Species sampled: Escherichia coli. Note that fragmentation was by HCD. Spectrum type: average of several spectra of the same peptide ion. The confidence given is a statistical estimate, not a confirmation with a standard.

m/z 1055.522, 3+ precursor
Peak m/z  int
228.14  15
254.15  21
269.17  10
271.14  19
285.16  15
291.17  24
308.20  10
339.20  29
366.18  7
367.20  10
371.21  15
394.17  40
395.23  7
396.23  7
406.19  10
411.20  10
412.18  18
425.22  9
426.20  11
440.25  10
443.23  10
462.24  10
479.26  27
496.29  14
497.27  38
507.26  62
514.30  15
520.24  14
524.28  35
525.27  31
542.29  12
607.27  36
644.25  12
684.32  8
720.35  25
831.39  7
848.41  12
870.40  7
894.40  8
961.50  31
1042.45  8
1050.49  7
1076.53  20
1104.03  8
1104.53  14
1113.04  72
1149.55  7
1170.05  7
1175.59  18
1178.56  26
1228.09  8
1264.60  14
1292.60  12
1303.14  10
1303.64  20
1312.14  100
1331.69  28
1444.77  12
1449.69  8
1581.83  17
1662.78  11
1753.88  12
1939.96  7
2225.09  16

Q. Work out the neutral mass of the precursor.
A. 3163.544 Da [(m/z − 1.00728) × 3].

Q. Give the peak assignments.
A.
1312.14  y25^2+
1113.04  y21^2+
607.27  y6
524.28  b6-H2O
525.27  b6-NH3
961.50  y9
1331.69  y13
1178.56  y22^2+
720.35  y7
291.17  y3
254.15  b3-H2O
1076.53  y10
1303.64  y25-NH3^2+
271.14  int NGV
1175.59  y11
1581.83  y15
2225.09  y21
514.30  a6
285.16  int LNG
228.14  int LN
520.24  y5
1104.53  y21-NH3^2+
1753.88  y17
848.41  y8
542.29  b6
644.25  int PGMWGD
1444.77  y14
426.20  b5-NH3
1303.14  y25-H2O^2+
406.19  y4
443.23  b5
425.22  b5-H2O
1104.03  y21-H2O^2+
1228.09  y23^2+
831.39  y8-NH3
1939.96  y18
366.18  int DHL
1170.05  y22-NH3^2+

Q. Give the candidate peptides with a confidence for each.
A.
1) GTLNGVPAVMPGMWGDHLGVVDLQLSNDSGK 99%

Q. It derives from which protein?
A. 2',3'-cyclic-nucleotide 2'-phosphodiesterase/3'-nucleotidase (cpdB, P08331), residues 278 to 308.